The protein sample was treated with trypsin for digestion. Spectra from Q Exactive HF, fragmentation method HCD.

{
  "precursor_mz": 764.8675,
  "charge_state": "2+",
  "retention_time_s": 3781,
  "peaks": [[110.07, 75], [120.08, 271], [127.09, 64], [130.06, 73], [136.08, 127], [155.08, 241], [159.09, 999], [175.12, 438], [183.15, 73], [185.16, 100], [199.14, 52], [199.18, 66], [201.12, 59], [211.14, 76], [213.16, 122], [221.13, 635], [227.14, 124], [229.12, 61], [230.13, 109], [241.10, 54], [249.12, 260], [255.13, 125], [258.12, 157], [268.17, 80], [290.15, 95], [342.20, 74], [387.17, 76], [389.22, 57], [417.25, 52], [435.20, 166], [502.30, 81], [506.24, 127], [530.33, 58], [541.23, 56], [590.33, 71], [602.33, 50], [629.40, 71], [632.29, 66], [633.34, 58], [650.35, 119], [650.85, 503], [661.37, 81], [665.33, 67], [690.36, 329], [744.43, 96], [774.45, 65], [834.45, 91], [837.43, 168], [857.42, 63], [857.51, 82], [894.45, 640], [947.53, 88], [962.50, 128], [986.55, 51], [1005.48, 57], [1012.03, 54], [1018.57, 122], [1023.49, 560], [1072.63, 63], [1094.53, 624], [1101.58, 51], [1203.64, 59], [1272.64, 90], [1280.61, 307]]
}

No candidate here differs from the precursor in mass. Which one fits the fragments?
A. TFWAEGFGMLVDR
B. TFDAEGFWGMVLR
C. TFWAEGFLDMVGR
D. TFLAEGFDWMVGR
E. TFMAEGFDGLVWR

Candidate A: TFWAEGFGMLVDR.

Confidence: 99%
Matched peaks: 120.08 F immonium; 159.09 W immonium; 175.12 y1; 185.16 internal-LV-CO; 213.16 internal-LV; 221.13 a2; 230.13 internal-WA-CO; 249.12 b2; 258.12 internal-WA; 290.15 y2; 387.17 internal-WAE; 389.22 y3; 435.20 b3; 502.30 y4; 506.24 b4; 632.29 y11-NH3++; 633.34 y5; 690.36 y6; 837.43 y7; 894.45 y8; 1005.48 y9-H2O; 1023.49 y9; 1094.53 y10; 1280.61 y11